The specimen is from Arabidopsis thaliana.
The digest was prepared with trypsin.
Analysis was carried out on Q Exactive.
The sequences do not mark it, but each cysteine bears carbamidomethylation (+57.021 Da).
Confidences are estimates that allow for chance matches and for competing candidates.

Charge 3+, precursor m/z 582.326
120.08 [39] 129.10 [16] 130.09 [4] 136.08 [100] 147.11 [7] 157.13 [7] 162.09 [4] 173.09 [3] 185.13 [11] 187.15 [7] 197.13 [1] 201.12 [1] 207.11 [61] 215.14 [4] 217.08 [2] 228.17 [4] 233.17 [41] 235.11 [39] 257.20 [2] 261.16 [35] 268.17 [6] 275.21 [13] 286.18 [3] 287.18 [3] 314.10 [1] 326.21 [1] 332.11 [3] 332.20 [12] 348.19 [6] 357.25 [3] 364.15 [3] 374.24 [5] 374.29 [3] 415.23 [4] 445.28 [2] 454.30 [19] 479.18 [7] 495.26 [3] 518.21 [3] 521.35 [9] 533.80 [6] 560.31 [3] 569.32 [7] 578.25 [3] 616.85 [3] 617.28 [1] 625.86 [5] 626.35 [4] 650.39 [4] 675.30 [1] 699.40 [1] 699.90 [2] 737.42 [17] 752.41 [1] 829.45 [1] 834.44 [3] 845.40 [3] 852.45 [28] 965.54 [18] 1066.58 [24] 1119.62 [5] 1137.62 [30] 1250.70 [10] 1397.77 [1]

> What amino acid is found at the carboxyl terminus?
It is lysine (K).

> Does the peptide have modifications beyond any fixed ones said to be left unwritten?
No, nothing to report.

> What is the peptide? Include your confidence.
1. YALFLATLDSEFVKK | almost certain

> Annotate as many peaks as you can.
* 136.08 = immonium Y
* 207.11 = a2
* 233.17 = int(LF-CO)
* 120.08 = immonium F
* 235.11 = b2
* 261.16 = int(LF)
* 1137.62 = y10
* 852.45 = y7
* 1066.58 = y9
* 965.54 = y8
* 737.42 = y6
* 129.10 = y1-H2O
* 275.21 = y2
* 332.20 = int(ALF)
* 185.13 = int(AL)
* 1250.70 = y11
* 521.35 = y4
* 479.18 = int(DSEF)
* 147.11 = y1
* 187.15 = int(TL-CO)
* 569.32 = y10 2+
* 157.13 = int(AL-CO)
* 348.19 = b3
* 268.17 = int(LAT-H2O)
* 533.80 = y9 2+
* 1119.62 = y10-H2O
* 625.86 = y11 2+
* 374.24 = int(LFL)
* 130.09 = y1-NH3
* 228.17 = int(VK)
* 215.14 = int(TL)
* 650.39 = y5
* 834.44 = y7-H2O
* 364.15 = int(SEF)
* 286.18 = int(LAT)
* 495.26 = b4
* 332.11 = int(DSE)
* 560.31 = y10-H2O 2+
* 173.09 = int(AT)
* 616.85 = y11-H2O 2+
* 357.25 = y3-NH3
* 445.28 = int(ALFL)
* 217.08 = int(SE)
* 699.90 = y12 2+ isotope
* 257.20 = y2-H2O
* 699.40 = y12 2+
* 1397.77 = y12
* 197.13 = int(TL-H2O)
* 314.10 = int(DSE-H2O)

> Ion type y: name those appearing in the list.
y1, y2, y4, y5, y6, y7, y8, y9, y10, y11 and y12.